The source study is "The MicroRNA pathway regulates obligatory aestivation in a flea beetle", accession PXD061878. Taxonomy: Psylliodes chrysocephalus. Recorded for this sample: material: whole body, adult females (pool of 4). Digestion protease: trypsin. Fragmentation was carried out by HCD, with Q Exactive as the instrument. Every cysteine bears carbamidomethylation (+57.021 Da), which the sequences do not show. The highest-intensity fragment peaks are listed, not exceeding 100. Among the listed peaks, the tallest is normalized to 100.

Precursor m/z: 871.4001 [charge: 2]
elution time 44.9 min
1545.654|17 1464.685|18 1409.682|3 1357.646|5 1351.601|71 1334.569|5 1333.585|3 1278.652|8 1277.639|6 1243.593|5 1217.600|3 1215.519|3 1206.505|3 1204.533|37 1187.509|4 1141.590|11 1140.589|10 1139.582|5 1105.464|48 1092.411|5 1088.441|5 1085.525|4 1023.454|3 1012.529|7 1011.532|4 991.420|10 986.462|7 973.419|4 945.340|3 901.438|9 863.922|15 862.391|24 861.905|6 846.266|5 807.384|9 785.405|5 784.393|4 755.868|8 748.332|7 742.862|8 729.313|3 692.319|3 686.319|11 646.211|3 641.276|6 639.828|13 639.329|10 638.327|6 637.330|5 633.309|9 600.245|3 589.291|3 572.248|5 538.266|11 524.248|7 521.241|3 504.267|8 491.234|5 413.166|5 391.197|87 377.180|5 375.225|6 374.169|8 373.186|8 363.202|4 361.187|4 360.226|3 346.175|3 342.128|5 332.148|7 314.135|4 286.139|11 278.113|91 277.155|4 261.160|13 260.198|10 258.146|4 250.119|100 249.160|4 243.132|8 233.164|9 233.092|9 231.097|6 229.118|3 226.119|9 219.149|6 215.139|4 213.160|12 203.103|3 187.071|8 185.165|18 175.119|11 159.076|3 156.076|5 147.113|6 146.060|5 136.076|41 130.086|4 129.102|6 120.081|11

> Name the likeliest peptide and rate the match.
#1 NYIFVNENDEEDLK, probability 99%

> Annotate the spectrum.
147.113 (y1 +K) | 260.198 (y2 +L) | 375.225 (y3 +D) | 504.267 (y4 +E) | 633.309 (y5 +E) | 748.332 (y6 +D) | 991.420 (y8 +EN) | 1105.464 (y9 +N) | 1204.533 (y10 +V) | 1351.601 (y11 +F) | 1464.685 (y12 +I) | 278.113 (b2 +NY) | 391.197 (b3 +I) | 538.266 (b4 +F) | 637.330 (b5 +V) | 129.102 (y1-H2O) | 130.086 (y1-NH3) | 973.419 (y8-H2O) | 1088.441 (y9-NH3) | 1187.509 (y10-NH3) | 1333.585 (y11-H2O) | 1334.569 (y11-NH3) | 373.186 (b3-H2O) | 374.169 (b3-NH3) | 521.241 (b4-NH3) | 250.119 (a2) | 363.202 (a3) | 229.118 (internal DL) | 233.164 (internal IF-CO) | 249.160 (internal YI-CO) | 261.160 (internal IF) | 277.155 (internal YI) | 360.226 (internal IFV) | 361.187 (internal FVN) | 120.081 (immonium F) | 136.076 (immonium Y)
Likely also present: TETMHQNLFLFSDR [z=2] - 175.119 (y1) | 231.097 (b2) | 332.148 (b3) | 377.180 (y3) | 524.248 (y4) | 600.245 (b5) | 784.393 (y6) | 1011.532 (y8) | 1139.582 (y9)